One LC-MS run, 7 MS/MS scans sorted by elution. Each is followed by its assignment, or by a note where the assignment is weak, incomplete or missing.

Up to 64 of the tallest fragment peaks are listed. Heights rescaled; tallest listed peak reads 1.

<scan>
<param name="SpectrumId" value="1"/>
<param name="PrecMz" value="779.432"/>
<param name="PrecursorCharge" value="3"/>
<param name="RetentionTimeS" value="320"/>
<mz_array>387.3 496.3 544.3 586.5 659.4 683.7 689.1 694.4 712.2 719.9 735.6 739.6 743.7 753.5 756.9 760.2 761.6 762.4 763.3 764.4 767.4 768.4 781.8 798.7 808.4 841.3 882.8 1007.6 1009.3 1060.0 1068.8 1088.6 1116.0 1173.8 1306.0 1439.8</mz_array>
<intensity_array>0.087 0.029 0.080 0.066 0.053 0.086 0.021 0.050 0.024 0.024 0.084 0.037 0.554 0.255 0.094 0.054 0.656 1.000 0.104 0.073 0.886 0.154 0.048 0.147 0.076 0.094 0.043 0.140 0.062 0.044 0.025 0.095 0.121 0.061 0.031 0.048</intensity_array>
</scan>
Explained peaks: nothing assigned
Plausible peptides: no confident match

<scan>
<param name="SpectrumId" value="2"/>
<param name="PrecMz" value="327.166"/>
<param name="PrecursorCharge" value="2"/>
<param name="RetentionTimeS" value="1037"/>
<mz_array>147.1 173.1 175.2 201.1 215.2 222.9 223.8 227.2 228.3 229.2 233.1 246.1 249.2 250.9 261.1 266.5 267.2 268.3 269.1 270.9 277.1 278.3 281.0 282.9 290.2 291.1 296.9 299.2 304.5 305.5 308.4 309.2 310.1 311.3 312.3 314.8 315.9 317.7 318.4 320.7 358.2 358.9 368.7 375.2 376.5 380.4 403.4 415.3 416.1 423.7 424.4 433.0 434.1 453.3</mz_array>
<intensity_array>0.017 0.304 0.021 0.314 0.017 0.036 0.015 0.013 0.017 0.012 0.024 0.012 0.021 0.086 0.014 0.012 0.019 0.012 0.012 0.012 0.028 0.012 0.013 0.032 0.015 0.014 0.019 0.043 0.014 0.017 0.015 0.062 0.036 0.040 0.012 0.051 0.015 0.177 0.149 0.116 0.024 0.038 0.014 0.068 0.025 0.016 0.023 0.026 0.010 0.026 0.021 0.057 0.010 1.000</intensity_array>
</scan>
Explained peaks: nothing assigned
Plausible peptides: no reliable match

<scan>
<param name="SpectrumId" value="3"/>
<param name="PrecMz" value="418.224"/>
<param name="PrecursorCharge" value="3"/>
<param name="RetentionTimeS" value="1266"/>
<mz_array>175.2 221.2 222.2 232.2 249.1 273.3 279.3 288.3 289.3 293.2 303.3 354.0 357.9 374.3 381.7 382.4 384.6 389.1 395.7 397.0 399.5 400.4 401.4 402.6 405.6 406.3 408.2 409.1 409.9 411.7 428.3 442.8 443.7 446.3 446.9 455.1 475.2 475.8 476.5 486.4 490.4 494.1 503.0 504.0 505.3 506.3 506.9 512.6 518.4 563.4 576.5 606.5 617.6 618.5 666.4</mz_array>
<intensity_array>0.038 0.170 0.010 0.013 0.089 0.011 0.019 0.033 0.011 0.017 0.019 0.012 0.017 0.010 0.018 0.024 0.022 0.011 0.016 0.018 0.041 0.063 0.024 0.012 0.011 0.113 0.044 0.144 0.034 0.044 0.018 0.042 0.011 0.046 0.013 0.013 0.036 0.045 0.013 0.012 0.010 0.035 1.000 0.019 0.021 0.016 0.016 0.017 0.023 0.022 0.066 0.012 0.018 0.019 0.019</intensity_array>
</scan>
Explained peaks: y_8++ = 446.3 | y_9++ = 503.0 | y_10++ = 576.5 | b_2 = 249.1 | a_2 = 221.2
Plausible peptides:
1) TFLENTSANKK	65%

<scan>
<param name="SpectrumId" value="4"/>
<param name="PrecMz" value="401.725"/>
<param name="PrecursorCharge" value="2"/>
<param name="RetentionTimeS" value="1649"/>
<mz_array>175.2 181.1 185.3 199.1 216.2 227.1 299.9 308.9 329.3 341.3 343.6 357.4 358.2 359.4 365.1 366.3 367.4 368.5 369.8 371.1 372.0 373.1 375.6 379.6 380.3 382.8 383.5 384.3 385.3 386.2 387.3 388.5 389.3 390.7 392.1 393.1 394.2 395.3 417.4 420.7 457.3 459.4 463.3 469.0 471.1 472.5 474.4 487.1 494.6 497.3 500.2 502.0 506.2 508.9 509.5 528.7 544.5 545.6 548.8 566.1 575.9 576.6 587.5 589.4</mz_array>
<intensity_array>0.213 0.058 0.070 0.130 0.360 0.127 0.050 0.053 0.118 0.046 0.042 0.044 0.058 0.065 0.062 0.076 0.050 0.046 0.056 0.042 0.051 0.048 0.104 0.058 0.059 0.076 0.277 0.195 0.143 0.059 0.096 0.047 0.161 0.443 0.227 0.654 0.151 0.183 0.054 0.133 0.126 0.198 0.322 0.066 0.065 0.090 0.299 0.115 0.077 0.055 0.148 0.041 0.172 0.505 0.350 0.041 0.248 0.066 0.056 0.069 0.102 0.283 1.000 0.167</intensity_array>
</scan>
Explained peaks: nothing assigned
Plausible peptides: no peptide assigned

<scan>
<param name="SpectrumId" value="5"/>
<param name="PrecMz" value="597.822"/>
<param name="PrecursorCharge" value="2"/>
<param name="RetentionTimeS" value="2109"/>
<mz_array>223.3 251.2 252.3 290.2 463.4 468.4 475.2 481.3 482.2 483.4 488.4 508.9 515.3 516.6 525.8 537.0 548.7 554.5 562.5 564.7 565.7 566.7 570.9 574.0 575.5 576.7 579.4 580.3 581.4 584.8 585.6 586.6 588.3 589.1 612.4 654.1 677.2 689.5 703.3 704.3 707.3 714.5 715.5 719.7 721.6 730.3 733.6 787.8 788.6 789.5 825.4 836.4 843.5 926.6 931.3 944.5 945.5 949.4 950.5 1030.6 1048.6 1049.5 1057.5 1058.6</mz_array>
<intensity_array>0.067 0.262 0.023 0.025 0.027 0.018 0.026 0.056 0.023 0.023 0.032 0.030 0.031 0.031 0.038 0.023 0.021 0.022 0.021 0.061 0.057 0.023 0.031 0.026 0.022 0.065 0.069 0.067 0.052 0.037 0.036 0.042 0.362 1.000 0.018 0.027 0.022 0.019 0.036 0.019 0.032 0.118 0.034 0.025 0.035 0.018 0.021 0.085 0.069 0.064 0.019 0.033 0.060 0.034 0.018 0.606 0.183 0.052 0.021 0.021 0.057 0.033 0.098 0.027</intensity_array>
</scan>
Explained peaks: nothing assigned
Plausible peptides: unassigned

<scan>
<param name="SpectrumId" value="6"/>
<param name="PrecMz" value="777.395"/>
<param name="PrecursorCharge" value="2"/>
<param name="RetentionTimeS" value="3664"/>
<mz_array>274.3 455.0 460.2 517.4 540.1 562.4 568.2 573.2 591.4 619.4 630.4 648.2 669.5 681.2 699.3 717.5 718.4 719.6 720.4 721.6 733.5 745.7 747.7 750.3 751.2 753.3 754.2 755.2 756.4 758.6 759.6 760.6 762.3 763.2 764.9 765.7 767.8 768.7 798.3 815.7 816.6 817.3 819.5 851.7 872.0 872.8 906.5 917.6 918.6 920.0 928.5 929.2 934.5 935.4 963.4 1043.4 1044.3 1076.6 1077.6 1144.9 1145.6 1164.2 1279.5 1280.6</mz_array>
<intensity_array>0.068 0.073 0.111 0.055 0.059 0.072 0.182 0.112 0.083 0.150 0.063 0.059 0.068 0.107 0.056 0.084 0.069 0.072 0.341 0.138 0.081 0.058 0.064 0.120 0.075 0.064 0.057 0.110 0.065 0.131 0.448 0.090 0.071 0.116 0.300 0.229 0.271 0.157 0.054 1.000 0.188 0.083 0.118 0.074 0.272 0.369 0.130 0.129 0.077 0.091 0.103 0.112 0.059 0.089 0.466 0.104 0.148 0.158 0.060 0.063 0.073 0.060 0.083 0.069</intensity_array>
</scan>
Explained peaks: nothing assigned
Plausible peptides: unidentified

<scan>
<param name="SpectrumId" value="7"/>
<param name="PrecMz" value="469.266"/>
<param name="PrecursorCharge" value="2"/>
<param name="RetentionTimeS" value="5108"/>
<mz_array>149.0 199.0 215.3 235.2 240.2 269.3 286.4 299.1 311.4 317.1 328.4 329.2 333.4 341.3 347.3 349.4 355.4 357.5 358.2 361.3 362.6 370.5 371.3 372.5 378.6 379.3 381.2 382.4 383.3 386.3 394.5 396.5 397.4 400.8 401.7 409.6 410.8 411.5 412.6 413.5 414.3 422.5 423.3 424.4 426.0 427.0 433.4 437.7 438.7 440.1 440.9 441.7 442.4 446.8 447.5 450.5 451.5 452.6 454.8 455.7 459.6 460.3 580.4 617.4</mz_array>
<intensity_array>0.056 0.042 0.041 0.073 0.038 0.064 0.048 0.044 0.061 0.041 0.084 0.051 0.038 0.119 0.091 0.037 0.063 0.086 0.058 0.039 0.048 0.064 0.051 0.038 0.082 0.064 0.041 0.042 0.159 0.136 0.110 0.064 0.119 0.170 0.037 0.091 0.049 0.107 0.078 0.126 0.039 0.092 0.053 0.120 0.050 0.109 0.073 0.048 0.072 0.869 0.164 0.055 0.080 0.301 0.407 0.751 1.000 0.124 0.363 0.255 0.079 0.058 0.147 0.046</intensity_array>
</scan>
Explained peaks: nothing assigned
Plausible peptides: unassigned

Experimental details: Sample species: Magallana gigas. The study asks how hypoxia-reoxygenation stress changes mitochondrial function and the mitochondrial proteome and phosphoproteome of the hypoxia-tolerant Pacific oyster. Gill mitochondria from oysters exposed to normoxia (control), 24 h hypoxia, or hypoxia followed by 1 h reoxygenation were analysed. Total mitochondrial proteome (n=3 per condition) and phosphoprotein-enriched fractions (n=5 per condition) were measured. Sample conditions: material: gill mitochondria. Enzyme used for proteolysis: trypsin. The spectra were recorded with CID fragmentation. The fragment scans are low resolution (about ±0.5 m/z).